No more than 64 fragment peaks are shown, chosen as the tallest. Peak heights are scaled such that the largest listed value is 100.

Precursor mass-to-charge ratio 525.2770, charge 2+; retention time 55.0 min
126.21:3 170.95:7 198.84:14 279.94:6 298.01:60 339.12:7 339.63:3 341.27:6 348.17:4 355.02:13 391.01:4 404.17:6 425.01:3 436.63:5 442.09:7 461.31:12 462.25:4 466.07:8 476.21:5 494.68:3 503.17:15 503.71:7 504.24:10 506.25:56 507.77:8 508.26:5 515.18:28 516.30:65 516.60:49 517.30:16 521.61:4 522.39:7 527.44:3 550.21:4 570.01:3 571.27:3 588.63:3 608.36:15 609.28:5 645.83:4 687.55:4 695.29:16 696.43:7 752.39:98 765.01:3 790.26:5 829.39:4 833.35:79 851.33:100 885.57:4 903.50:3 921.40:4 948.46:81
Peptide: TPVGSFGGSLK
Confidence: 99%
PTMs: none | Chemical formula: C47H76N12O15 | Calculated monoisotopic mass: 1048.5553 Da | Precursor error: -15.1 ppm | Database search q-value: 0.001 | Protein: ThlA: acetyl-CoA acetyltransferase (thlA, K0NBH4) | Neutral mass: 1048.539 Da | Order taken from the database: G8-S9
Peak identities:
126.21 3 unknown
170.95 7 a_2
198.84 14 b_2
279.94 6 b_3-18
298.01 60 b_3
339.12 7 unknown
339.63 3 unknown
341.27 6 unknown
348.17 4 y_7(2+)
355.02 13 b_4
391.01 4 unknown
404.17 6 y_4
425.01 3 unknown
436.63 5 unknown
442.09 7 b_5
461.31 12 y_5
462.25 4 y_5 isotope
466.07 8 unknown
476.21 5 unknown
494.68 3 unknown
503.17 15 unknown
503.71 7 unknown
504.24 10 unknown
506.25 56 unknown
507.77 8 unknown
508.26 5 unknown
515.18 28 unknown
516.30 65 precursor-18(2+)
516.60 49 unknown
517.30 16 unknown
521.61 4 unknown
522.39 7 unknown
527.44 3 unknown
550.21 4 unknown
570.01 3 unknown
571.27 3 b_6-18
588.63 3 unknown
608.36 15 y_6
609.28 5 y_6 isotope
645.83 4 unknown
687.55 4 unknown
695.29 16 y_7
696.43 7 y_7 isotope
752.39 98 y_8
765.01 3 unknown
790.26 5 b_9
829.39 4 unknown
833.35 79 unknown
851.33 100 y_9
885.57 4 unknown
903.50 3 b_10
921.40 4 unknown
948.46 81 y_10

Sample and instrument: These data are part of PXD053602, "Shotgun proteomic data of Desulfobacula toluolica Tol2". Material from Desulfobacula toluolica Tol2 was analysed. The study compares proteomes of the sulfate-reducing bacterium Desulfobacula toluolica Tol2 grown on different organic substrates, as part of a comparative proteogenomic analysis of six Desulfobacteraceae members. Soluble proteins were analysed by gel-free shotgun proteomics for each substrate condition. Proteolysis was carried out with trypsin. Mass spectrometer: Bruker Daltonics amaZon series. MS2 resolution: low (0.5 m/z tolerance).